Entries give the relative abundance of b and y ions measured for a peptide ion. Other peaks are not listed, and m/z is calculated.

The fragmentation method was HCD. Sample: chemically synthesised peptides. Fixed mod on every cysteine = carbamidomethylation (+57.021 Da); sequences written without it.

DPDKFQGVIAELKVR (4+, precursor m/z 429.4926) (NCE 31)
peak_mz 175.119 | i 49 | annotation y1 / peak_mz 201.645 | i 5 | annotation y3^2 / peak_mz 213.087 | i 15 | annotation b2 / peak_mz 258.187 | i 51 | annotation y4^2 / peak_mz 274.187 | i 39 | annotation y2 / peak_mz 322.708 | i 8 | annotation y5^2 / peak_mz 328.114 | i 7 | annotation b3 / peak_mz 358.227 | i 58 | annotation y6^2
peak_mz 402.282 | i 56 | annotation y3 / peak_mz 414.769 | i 100 | annotation y7^2 / peak_mz 444.217 | i 5 | annotation b8^2 / peak_mz 456.209 | i 5 | annotation b4 / peak_mz 463.286 | i 12 | annotation y12^3 / peak_mz 464.303 | i 15 | annotation y8^2 / peak_mz 492.814 | i 58 | annotation y9^2 / peak_mz 501.628 | i 27 | annotation y13^3
peak_mz 515.366 | i 44 | annotation y4 / peak_mz 533.979 | i 8 | annotation y14^3 / peak_mz 556.843 | i 10 | annotation y10^2 / peak_mz 630.377 | i 24 | annotation y11^2 / peak_mz 644.409 | i 53 | annotation y5 / peak_mz 715.446 | i 83 | annotation y6 / peak_mz 788.357 | i 5 | annotation b7 / peak_mz 828.530 | i 31 | annotation y7
peak_mz 984.620 | i 8 | annotation y9

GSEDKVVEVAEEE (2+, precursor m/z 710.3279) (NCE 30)
peak_mz 148.060 | i 100 | annotation y1 / peak_mz 277.103 | i 36 | annotation y2 / peak_mz 406.146 | i 14 | annotation y3 / peak_mz 507.759 | i 8 | annotation b10^2 / peak_mz 616.294 | i 12 | annotation b6 / peak_mz 705.294 | i 6 | annotation y6 / peak_mz 715.362 | i 58 | annotation b7 / peak_mz 943.473 | i 6 | annotation b9
peak_mz 1014.510 | i 40 | annotation b10 / peak_mz 1143.553 | i 36 | annotation b11 / peak_mz 1272.595 | i 8 | annotation b12

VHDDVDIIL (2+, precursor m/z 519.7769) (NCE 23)
peak_mz 132.102 | i 13 | annotation y1 / peak_mz 245.186 | i 15 | annotation y2 / peak_mz 397.688 | i 6 | annotation b7^2 / peak_mz 454.230 | i 5 | annotation b8^2 / peak_mz 566.257 | i 2 | annotation b5 / peak_mz 681.284 | i 19 | annotation b6 / peak_mz 794.368 | i 100 | annotation b7 / peak_mz 907.452 | i 23 | annotation b8

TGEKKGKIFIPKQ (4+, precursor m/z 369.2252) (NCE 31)
peak_mz 147.076 | i 21 | annotation y1 / peak_mz 159.076 | i 14 | annotation b2 / peak_mz 186.616 | i 13 | annotation y3^2 / peak_mz 275.171 | i 25 | annotation y2 / peak_mz 288.119 | i 3 | annotation b3 / peak_mz 330.531 | i 3 | annotation b9^3 / peak_mz 353.562 | i 6 | annotation y9^3 / peak_mz 365.216 | i 5 | annotation b7^2
peak_mz 372.224 | i 100 | annotation y3 / peak_mz 373.234 | i 17 | annotation y6^2 / peak_mz 396.261 | i 2 | annotation y10^3 / peak_mz 421.758 | i 10 | annotation b8^2 / peak_mz 458.282 | i 10 | annotation y12^3 / peak_mz 465.792 | i 1 | annotation y8^2 / peak_mz 485.308 | i 6 | annotation y4 / peak_mz 495.293 | i 36 | annotation b9^2
peak_mz 529.840 | i 2 | annotation y9^2 / peak_mz 544.309 | i 2 | annotation b5 / peak_mz 551.835 | i 5 | annotation b10^2 / peak_mz 601.330 | i 1 | annotation b6 / peak_mz 632.377 | i 2 | annotation y5 / peak_mz 729.425 | i 2 | annotation b7 / peak_mz 842.509 | i 2 | annotation b8

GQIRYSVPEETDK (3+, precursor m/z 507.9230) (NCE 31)
peak_mz 147.113 | i 8 | annotation y1 / peak_mz 186.087 | i 9 | annotation b2 / peak_mz 262.140 | i 4 | annotation y2 / peak_mz 353.188 | i 5 | annotation b6^2 / peak_mz 359.666 | i 95 | annotation y6^2 / peak_mz 363.187 | i 12 | annotation y3 / peak_mz 402.722 | i 2 | annotation b7^2 / peak_mz 455.272 | i 8 | annotation b4
peak_mz 492.230 | i 15 | annotation y4 / peak_mz 612.299 | i 2 | annotation y10^2 / peak_mz 618.336 | i 3 | annotation b5 / peak_mz 621.273 | i 19 | annotation y5 / peak_mz 668.841 | i 15 | annotation y11^2 / peak_mz 705.368 | i 36 | annotation b6 / peak_mz 718.325 | i 100 | annotation y6 / peak_mz 804.436 | i 35 | annotation b7
peak_mz 817.394 | i 1 | annotation y7

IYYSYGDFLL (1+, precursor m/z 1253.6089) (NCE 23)
peak_mz 277.155 | i 6 | annotation b2 / peak_mz 392.254 | i 1 | annotation y3 / peak_mz 440.218 | i 7 | annotation b3 / peak_mz 527.250 | i 12 | annotation b4 / peak_mz 564.303 | i 3 | annotation y5 / peak_mz 690.313 | i 12 | annotation b5 / peak_mz 727.366 | i 32 | annotation y6 / peak_mz 747.335 | i 8 | annotation b6
peak_mz 814.398 | i 28 | annotation y7 / peak_mz 862.362 | i 38 | annotation b7 / peak_mz 977.461 | i 29 | annotation y8 / peak_mz 1009.430 | i 92 | annotation b8 / peak_mz 1122.514 | i 100 | annotation b9 / peak_mz 1140.525 | i 3 | annotation y9

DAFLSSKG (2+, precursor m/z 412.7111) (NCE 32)
peak_mz 187.071 | i 43 | annotation b2 / peak_mz 204.134 | i 52 | annotation y2 / peak_mz 291.166 | i 38 | annotation y3 / peak_mz 334.140 | i 15 | annotation b3 / peak_mz 378.198 | i 100 | annotation y4 / peak_mz 491.282 | i 63 | annotation y5 / peak_mz 638.351 | i 29 | annotation y6

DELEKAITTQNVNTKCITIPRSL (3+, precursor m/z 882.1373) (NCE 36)
peak_mz 132.102 | i 4 | annotation y1 / peak_mz 245.077 | i 100 | annotation b2 / peak_mz 358.161 | i 35 | annotation b3 / peak_mz 375.235 | i 3 | annotation y3 / peak_mz 472.288 | i 87 | annotation y4 / peak_mz 487.203 | i 14 | annotation b4 / peak_mz 565.290 | i 2 | annotation b10^2 / peak_mz 585.372 | i 18 | annotation y5
peak_mz 594.842 | i 3 | annotation y10^2 / peak_mz 615.298 | i 6 | annotation b5 / peak_mz 622.312 | i 3 | annotation b11^2 / peak_mz 651.864 | i 4 | annotation y11^2 / peak_mz 671.846 | i 3 | annotation b12^2 / peak_mz 686.336 | i 16 | annotation b6 / peak_mz 701.398 | i 4 | annotation y12^2 / peak_mz 758.419 | i 7 | annotation y13^2
peak_mz 799.504 | i 20 | annotation y7 / peak_mz 822.448 | i 3 | annotation y14^2 / peak_mz 872.972 | i 7 | annotation y15^2 / peak_mz 900.467 | i 6 | annotation b8 / peak_mz 923.496 | i 16 | annotation y16^2 / peak_mz 959.534 | i 61 | annotation y8 / peak_mz 980.038 | i 8 | annotation y17^2 / peak_mz 1001.515 | i 2 | annotation b9
peak_mz 1015.557 | i 9 | annotation y18^2 / peak_mz 1079.604 | i 6 | annotation y19^2 / peak_mz 1087.629 | i 18 | annotation y9 / peak_mz 1129.573 | i 3 | annotation b10 / peak_mz 1188.677 | i 13 | annotation y10 / peak_mz 1213.639 | i 2 | annotation b21^2 / peak_mz 1243.616 | i 2 | annotation b11 / peak_mz 1302.720 | i 17 | annotation y11
peak_mz 1401.788 | i 2 | annotation y12

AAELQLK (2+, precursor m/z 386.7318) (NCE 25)
peak_mz 143.081 | i 51 | annotation b2 / peak_mz 147.113 | i 8 | annotation y1 / peak_mz 260.197 | i 13 | annotation y2 / peak_mz 272.124 | i 7 | annotation b3 / peak_mz 351.213 | i 5 | annotation y6^2 / peak_mz 388.255 | i 8 | annotation y3 / peak_mz 501.340 | i 38 | annotation y4 / peak_mz 630.382 | i 100 | annotation y5
peak_mz 701.419 | i 39 | annotation y6

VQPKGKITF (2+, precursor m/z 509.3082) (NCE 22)
peak_mz 166.086 | i 2 | annotation y1 / peak_mz 228.134 | i 59 | annotation b2 / peak_mz 267.134 | i 6 | annotation y2 / peak_mz 395.745 | i 31 | annotation y7^2 / peak_mz 426.769 | i 5 | annotation b8^2 / peak_mz 459.774 | i 4 | annotation y8^2 / peak_mz 565.334 | i 3 | annotation y5 / peak_mz 638.398 | i 2 | annotation b6
peak_mz 751.482 | i 4 | annotation b7 / peak_mz 790.482 | i 100 | annotation y7

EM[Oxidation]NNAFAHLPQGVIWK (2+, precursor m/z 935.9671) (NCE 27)
peak_mz 147.113 | i 14 | annotation y1 / peak_mz 277.085 | i 9 | annotation b2 / peak_mz 333.192 | i 72 | annotation y2 / peak_mz 446.276 | i 39 | annotation y3 / peak_mz 576.208 | i 10 | annotation b5 / peak_mz 602.366 | i 14 | annotation y5 / peak_mz 663.798 | i 12 | annotation b12^2 / peak_mz 713.333 | i 18 | annotation b13^2
peak_mz 769.875 | i 8 | annotation b14^2 / peak_mz 797.928 | i 16 | annotation y14^2 / peak_mz 827.477 | i 100 | annotation y7 / peak_mz 862.914 | i 8 | annotation b15^2 / peak_mz 871.446 | i 9 | annotation y15^2 / peak_mz 931.373 | i 29 | annotation b8 / peak_mz 940.561 | i 23 | annotation y8 / peak_mz 1044.457 | i 44 | annotation b9
peak_mz 1077.620 | i 39 | annotation y9 / peak_mz 1141.510 | i 5 | annotation b10 / peak_mz 1148.657 | i 30 | annotation y10 / peak_mz 1295.726 | i 26 | annotation y11 / peak_mz 1366.763 | i 15 | annotation y12 / peak_mz 1425.658 | i 22 | annotation b13 / peak_mz 1538.742 | i 31 | annotation b14

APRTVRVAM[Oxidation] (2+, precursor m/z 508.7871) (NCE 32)
peak_mz 166.053 | i 100 | annotation y1 / peak_mz 169.097 | i 12 | annotation b2 / peak_mz 237.090 | i 28 | annotation y2 / peak_mz 325.198 | i 17 | annotation b3 / peak_mz 336.159 | i 5 | annotation y3 / peak_mz 341.211 | i 50 | annotation b6^2 / peak_mz 390.746 | i 17 | annotation b7^2 / peak_mz 424.742 | i 14 | annotation y7^2
peak_mz 426.264 | i 84 | annotation b8^2 / peak_mz 473.269 | i 11 | annotation y8^2 / peak_mz 492.260 | i 5 | annotation y4 / peak_mz 525.314 | i 8 | annotation b5 / peak_mz 591.328 | i 8 | annotation y5 / peak_mz 692.376 | i 28 | annotation y6 / peak_mz 851.521 | i 12 | annotation b8